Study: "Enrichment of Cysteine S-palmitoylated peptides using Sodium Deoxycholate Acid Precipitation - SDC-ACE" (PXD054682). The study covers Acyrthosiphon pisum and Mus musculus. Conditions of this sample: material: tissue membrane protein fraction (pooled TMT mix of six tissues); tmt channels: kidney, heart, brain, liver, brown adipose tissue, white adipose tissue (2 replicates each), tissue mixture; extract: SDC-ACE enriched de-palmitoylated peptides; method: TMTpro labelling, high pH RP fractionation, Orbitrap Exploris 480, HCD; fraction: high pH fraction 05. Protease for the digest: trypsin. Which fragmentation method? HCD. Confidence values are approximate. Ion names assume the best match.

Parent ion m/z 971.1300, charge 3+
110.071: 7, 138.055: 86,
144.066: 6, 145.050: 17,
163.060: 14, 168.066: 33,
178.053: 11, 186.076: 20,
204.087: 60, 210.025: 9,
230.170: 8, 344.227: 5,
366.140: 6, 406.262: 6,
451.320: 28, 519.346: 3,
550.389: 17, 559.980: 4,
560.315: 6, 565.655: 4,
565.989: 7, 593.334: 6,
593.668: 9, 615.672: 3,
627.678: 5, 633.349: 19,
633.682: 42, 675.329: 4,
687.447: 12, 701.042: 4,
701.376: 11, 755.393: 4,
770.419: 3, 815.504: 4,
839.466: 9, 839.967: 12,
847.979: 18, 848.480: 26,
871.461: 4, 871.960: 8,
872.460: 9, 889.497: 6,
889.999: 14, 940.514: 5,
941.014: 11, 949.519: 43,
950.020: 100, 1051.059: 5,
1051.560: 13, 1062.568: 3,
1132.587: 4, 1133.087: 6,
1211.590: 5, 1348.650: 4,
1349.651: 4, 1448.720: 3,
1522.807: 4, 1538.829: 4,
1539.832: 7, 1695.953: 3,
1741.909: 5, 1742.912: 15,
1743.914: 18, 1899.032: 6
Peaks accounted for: 451.320 -> y1+ +K(tmtpro) | 550.389 -> y2+ +V | 687.447 -> y3+ +H | 344.227 -> y3++ | 815.504 -> y5+ +GA | 1062.568 -> y7+ +C(cam)S | 406.262 -> b1+ +(tmtpro)-T | 519.346 -> b2+ +L | 138.055 -> oxonium HexNAc fragment | 144.066 -> oxonium HexNAc fragment | 168.066 -> oxonium HexNAc-2H2O | 186.076 -> oxonium HexNAc-H2O | 204.087 -> oxonium HexNAc | 366.140 -> oxonium HexHexNAc | 565.655 -> Y0+++ | 633.349 -> Y1+++ | 701.042 -> Y2+++ | 847.979 -> Y0++ | 949.519 -> Y1++ | 1051.059 -> Y2++ | 110.071 -> imm H | 565.989 -> Y0+++ iso1 | 633.682 -> Y1+++ iso1 | 701.376 -> Y2+++ iso1 | 848.480 -> Y0++ iso1
Peptide: (tmtpro)-TLN(HexNAc2Hex5)C(cam)SGAHVK(tmtpro) (prob. 0.90)
Elemental formula: C106[13C]14H201N19[15N]4O56S | Theoretical neutral mass: 2910.3659 Da | Protein's organism: Mus musculus | Measured neutral mass: 2910.368 Da | Residues the ladder does not order: C4-S5, G6-A7